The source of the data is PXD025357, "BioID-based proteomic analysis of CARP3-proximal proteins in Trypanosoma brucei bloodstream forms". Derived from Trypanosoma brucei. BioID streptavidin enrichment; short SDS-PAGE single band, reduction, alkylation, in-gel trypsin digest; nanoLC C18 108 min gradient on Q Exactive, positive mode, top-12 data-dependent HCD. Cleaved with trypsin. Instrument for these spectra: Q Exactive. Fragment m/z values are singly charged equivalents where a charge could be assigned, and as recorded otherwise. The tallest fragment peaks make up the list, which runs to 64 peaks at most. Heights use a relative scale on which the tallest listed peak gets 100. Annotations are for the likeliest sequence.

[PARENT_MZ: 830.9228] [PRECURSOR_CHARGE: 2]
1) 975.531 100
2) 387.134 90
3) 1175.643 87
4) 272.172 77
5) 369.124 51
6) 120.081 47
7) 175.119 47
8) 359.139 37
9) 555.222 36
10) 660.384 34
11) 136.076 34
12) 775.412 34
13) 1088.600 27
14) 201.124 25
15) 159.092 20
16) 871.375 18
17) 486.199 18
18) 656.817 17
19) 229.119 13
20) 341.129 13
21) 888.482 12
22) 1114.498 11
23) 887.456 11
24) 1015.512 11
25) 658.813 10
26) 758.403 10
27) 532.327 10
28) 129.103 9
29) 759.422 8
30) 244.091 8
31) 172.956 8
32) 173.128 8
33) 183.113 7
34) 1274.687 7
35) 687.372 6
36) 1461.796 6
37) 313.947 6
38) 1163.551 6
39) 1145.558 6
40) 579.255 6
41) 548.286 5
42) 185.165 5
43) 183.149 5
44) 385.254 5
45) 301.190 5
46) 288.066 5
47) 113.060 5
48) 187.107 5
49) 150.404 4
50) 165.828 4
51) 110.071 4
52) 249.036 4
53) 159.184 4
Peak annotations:
mz,ion
175.119,y1
272.172,y2
385.254,y3
532.327,y4
660.384,y5
775.412,y6
888.482,y7
975.531,y8
1088.600,y9
1175.643,y10
759.422,y14++
288.066,b3
387.134,b4
486.199,b5
369.124,b4-H2O
555.222,b6-H2O
359.139,a4
173.128,int. SL-CO
183.113,int. SL-H2O
187.107,int. SV
201.124,int. SL
229.119,int. ID
244.091,int. DQ
120.081,immonium F
Leading candidate: C(+39.99)GSVVSLSIDQFLPR
Probability correct: 85%
Mods: cyclised carbamidomethylation on C1
Theoretical neutral mass: 1659.8290 Da
Error: +1.2 ppm
Share of listed intensity explained: 75%
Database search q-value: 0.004
Protein's organism: Trypanosoma brucei
Neutral mass: 1659.831 Da
Stretches of unproven order: G2-S3